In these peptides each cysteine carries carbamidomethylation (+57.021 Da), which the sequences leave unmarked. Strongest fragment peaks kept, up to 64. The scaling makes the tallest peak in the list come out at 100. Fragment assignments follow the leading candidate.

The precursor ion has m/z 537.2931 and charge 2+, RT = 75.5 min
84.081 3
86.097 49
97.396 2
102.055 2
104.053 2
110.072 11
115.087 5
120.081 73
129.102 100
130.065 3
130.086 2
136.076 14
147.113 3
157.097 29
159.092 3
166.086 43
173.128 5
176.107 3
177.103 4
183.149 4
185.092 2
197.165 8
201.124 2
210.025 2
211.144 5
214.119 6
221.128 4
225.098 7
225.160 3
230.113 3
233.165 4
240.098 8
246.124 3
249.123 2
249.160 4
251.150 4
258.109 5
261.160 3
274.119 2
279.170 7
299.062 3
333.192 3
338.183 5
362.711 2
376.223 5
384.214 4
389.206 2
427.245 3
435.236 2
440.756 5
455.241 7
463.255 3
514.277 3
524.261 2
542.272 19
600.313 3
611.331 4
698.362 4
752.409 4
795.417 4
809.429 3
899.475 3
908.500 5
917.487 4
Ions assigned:
* 86.097 = imm L/I
* 110.072 = imm H
* 120.081 = imm F
* 129.102 = a2
* 157.097 = b2
* 166.086 = y1
* 183.149 = internal PL-CO
* 185.092 = internal SP
* 211.144 = internal PL
* 214.119 = b3
* 225.098 = internal HS
* 251.150 = internal IH
* 261.160 = y2-H2O
* 279.170 = y2
* 338.183 = internal IHS
* 376.223 = y3
* 389.206 = b8-H2O²⁺
* 435.236 = internal IHSP
* 455.241 = internal GFIH
* 463.255 = y4
* 600.313 = y5
* 611.331 = b6
* 698.362 = b7
* 795.417 = b8
* 899.475 = y8-H2O
* 908.500 = b9
* 917.487 = y8
Interpretation: GVGFIHSPLF (99%)
Mods: none
Molecular formula: C53H76N12O12
Precursor error: +1.0 ppm
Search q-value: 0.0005
Protein: Sulfatase N-terminal domain-containing protein (PLOB_00043417, A0ABN8PGX6)
Position in protein: 277-286
Protein's organism: Porites lobata

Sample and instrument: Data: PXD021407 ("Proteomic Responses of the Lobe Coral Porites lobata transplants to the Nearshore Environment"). Taxon: Porites lobata. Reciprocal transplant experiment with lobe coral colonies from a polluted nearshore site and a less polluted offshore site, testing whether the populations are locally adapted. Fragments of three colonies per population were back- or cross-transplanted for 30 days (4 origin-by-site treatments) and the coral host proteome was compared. The sample: material: coral fragment; extract: host S9 post-mitochondrial protein fraction, tryptic digest. The digest was prepared with trypsin. MS/MS on Q Exactive, fragmentation by HCD.